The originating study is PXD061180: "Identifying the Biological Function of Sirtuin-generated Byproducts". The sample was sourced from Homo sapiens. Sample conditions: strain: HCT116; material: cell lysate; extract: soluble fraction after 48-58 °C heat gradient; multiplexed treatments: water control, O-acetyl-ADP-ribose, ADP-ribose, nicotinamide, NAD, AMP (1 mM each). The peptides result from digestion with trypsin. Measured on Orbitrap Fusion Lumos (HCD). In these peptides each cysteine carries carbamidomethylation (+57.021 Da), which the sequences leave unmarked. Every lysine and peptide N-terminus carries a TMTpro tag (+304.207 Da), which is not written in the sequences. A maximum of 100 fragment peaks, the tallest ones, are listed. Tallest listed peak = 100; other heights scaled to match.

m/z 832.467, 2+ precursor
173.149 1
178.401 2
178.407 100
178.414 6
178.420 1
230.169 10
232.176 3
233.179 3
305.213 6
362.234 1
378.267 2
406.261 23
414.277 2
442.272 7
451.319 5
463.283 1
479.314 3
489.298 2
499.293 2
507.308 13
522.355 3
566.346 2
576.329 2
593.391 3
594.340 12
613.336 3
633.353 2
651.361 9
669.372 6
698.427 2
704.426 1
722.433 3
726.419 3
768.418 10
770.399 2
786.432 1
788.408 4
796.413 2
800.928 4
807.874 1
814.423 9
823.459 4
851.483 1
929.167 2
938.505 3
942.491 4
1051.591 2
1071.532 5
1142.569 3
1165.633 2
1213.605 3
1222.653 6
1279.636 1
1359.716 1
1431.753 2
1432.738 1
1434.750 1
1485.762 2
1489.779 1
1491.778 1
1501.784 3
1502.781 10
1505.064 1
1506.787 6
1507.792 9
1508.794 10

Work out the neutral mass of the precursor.
1662.919 Da [(m/z − 1.00728) × 2].

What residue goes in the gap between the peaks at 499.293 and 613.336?
The residue matching the gap of 114.043 is asparagine (N), residue mass 114.043.

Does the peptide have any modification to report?
None to report.

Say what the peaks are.
451.319 [y1 +K] | 522.355 [y2 +A] | 593.391 [y3 +A] | 722.433 [y4 +E] | 851.483 [y5 +E] | 938.505 [y6 +S] | 1051.591 [y7 +L] | 1165.633 [y8 +N] | 1222.653 [y9 +G] | 442.272 [b1 +H] | 499.293 [b2 +G] | 613.336 [b3 +N] | 726.419 [b4 +L] | 942.491 [b6 +SE] | 1071.532 [b7 +E] | 1142.569 [b8 +A] | 1213.605 [b9 +A] | 704.426 [y4-H2O] | 414.277 [a1] | 698.427 [a4] | 823.459 [parent-H2O^2] | 305.213 [tag ion]

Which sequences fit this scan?
HGNLSEEAAK
Match confidence: 0.99
Lower-ranked matches: nothing close

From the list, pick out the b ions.
b1, b2, b3, b4, b6, b7, b8 and b9.